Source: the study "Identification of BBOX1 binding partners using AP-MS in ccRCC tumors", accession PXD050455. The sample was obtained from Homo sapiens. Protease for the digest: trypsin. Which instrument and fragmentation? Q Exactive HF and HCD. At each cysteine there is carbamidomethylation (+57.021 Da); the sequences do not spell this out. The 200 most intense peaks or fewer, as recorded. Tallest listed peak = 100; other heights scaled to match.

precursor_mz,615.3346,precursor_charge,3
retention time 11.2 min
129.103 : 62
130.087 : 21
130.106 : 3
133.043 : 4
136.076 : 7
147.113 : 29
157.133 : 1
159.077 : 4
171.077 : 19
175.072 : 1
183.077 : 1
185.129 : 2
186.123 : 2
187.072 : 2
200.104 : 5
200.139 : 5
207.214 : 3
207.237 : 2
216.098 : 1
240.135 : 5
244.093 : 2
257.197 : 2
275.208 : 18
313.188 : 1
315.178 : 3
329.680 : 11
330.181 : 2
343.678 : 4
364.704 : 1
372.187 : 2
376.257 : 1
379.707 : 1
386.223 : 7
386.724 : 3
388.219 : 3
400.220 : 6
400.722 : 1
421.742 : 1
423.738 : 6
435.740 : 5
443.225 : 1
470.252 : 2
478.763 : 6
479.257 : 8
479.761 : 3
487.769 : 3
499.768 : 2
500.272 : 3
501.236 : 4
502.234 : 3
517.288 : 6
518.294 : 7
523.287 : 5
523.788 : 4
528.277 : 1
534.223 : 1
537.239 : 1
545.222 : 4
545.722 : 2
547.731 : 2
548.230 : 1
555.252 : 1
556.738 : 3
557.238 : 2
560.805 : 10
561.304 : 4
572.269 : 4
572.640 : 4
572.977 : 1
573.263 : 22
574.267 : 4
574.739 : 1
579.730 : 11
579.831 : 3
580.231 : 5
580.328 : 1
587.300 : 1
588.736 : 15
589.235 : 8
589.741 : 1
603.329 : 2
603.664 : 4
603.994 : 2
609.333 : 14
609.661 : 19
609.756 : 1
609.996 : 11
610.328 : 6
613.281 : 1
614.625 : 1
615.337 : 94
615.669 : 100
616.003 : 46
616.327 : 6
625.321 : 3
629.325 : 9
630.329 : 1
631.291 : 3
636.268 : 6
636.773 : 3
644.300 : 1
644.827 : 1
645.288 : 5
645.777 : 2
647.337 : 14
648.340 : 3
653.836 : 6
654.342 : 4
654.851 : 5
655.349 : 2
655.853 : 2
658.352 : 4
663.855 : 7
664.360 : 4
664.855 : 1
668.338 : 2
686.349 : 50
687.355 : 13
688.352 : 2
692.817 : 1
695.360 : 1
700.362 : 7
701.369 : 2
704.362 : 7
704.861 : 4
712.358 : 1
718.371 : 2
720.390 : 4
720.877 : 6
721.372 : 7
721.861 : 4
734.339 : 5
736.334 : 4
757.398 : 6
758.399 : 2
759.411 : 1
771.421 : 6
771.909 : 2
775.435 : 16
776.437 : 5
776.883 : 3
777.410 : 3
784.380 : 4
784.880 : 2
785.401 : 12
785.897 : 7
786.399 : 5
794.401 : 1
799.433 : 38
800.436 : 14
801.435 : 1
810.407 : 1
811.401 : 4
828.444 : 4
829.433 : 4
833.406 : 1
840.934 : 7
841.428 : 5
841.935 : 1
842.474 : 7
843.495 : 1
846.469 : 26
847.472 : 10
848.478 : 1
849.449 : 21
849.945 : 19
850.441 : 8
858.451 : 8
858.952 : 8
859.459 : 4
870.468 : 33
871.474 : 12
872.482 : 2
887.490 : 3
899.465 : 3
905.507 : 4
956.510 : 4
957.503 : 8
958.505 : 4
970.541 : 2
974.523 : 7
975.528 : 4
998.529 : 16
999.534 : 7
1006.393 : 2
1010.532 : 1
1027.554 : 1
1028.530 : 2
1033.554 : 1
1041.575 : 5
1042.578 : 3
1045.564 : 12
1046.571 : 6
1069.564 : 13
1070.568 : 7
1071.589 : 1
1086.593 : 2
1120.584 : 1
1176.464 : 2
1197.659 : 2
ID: no reliable match